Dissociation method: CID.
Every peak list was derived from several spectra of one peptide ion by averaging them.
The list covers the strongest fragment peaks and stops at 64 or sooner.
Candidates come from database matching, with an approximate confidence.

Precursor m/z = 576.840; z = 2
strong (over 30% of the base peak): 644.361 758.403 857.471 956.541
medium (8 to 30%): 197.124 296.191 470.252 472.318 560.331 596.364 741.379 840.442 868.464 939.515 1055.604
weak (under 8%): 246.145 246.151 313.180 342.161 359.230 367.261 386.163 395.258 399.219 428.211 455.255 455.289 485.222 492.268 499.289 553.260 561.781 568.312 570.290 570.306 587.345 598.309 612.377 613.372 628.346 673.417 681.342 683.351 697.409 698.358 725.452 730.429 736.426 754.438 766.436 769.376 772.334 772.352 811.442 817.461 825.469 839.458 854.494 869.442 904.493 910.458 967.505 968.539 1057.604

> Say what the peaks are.
m/z 197.124: b2
m/z 246.151: y2
m/z 296.191: b3
m/z 313.180: internal VVN
m/z 359.230: y3
m/z 367.261: a4
m/z 386.163: internal VNGD
m/z 395.258: b4
m/z 399.219: internal GDIL
m/z 455.289: y4-17
m/z 470.252: y9-17^2
m/z 472.318: y4
m/z 492.268: b5-17
m/z 568.312: precursor-17^2
m/z 570.306: y5-17
m/z 587.345: y5
m/z 644.361: y6
m/z 681.342: b7
m/z 741.379: y7-17
m/z 758.403: y7
m/z 839.458: y8-18
m/z 840.442: y8-17
m/z 857.471: y8
m/z 939.515: y9-17
m/z 956.541: y9
m/z 1055.604: y10

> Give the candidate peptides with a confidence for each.
  PVVVNGDILAR, probability 99%

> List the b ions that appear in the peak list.
b2, b3, b4 and b7.

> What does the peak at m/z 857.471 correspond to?
The ion y8 gives the peak at m/z 857.471; it corresponds to the last 8 residues (VNGDILAR), charge 1+.

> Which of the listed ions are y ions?
y2, y3, y4, y5, y6, y7, y8, y9 and y10.